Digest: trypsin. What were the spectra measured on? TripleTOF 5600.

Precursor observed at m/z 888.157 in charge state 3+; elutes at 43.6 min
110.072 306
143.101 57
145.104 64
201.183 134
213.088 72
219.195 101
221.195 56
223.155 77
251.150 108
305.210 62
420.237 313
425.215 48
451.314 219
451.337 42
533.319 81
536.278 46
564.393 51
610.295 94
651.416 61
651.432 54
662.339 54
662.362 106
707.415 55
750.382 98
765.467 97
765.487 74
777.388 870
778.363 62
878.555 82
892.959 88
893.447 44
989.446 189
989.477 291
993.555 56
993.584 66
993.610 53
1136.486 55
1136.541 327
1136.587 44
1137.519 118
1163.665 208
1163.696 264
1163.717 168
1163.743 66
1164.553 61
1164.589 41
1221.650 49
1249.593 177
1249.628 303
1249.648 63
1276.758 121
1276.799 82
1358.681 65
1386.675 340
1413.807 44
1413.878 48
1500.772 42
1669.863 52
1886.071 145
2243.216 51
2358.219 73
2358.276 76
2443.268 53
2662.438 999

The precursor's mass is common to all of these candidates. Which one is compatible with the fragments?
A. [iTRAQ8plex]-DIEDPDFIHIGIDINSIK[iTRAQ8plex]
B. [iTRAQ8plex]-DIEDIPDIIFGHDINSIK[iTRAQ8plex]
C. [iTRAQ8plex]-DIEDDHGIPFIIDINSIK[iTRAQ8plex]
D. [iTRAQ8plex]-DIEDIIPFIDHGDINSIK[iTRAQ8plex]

The answer is A. A count of matched b and y ions gives 22 for A, 14 for B, 14 for C and 14 for D.

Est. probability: 0.99
Annotation:
ion	m/z
p	2662.44
b4	777.39
b9	1386.68
b7	1136.54
b1	420.24
imm. H	110.07
b8	1249.63
b6	989.48
y8	1163.70
y1	451.31
y14	1886.07
y9	1276.76
int(IH)	251.15
b3	662.36
b10++	750.38
int(PDFIH)	610.30
b13++	892.96
y5	878.56
b2	533.32
int(IH-CO)	223.16
y4	765.49
int(DP)	213.09
y6	993.58
a9	1358.68
whole tag	305.21
y10++	707.42
y3	651.43
b12	1669.86
y2	564.39
y17	2243.22
y10	1413.81